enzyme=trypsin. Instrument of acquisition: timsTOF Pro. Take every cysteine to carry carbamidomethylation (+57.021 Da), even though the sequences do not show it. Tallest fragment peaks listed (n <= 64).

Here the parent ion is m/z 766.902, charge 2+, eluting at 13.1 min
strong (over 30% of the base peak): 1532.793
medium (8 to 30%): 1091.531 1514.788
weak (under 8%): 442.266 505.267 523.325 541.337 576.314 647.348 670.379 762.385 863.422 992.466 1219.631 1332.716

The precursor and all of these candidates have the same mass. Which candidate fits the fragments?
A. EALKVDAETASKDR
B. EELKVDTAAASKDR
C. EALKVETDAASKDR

C.

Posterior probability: 99%
Matched peaks: 505.267 (y4); 576.314 (y5); 647.348 (y6); 762.385 (y7); 863.422 (y8); 992.466 (y9); 1091.531 (y10); 1219.631 (y11); 1332.716 (y12); 442.266 (b4); 541.337 (b5); 670.379 (b6); 523.325 (b5-H2O); 1532.793 (precursor)